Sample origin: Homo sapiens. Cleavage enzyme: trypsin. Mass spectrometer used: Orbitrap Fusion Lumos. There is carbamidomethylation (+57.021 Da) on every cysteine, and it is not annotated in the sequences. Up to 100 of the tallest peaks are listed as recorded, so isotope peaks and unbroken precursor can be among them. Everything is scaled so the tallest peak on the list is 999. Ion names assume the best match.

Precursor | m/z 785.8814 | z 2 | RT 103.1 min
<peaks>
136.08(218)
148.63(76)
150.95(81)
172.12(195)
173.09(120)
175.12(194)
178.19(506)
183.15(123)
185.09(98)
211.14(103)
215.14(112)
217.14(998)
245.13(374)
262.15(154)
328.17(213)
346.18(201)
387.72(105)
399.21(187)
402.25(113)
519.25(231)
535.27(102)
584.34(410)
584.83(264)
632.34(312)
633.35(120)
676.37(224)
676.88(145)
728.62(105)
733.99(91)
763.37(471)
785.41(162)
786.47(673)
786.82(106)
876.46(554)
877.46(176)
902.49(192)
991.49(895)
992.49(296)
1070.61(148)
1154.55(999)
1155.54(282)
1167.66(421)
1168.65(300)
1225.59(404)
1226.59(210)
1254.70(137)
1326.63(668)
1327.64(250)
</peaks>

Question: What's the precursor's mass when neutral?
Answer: By the relation M = (m/z − 1.00728) × 2, M is 1569.748 Da.

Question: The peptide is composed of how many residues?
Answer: 13 residues in total.

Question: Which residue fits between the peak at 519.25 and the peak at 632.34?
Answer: The spacing comes out at 113.09. That corresponds to leucine or isoleucine (L/I), residue mass 113.08.

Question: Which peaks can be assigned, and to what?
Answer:
- y1, 175.12
- y2, 262.15
- y4, 519.25
- y5, 632.34
- y6, 763.37
- y7, 876.46
- y8, 991.49
- y9, 1154.55
- y10, 1225.59
- y11, 1326.63
- b2, 245.13
- b3, 346.18
- b3-H2O, 328.17
- b4-H2O, 399.21
- a2, 217.14
- internal TA, 173.09
- internal LT, 215.14
- imm Y, 136.08
- y7 M+1, 877.46
- y8 M+1, 992.49
- y9 M+1, 1155.54
- y10 M+1, 1226.59
- y11 M+1, 1327.64

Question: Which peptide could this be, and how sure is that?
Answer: MLTAYDLMIQESR
Confidence in the match: confident

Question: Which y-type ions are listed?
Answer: y1, y2, y4, y5, y6, y7, y8, y9, y10 and y11.

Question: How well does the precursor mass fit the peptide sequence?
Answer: Calculated m/z 785.8838 implies an error of -3.1 ppm.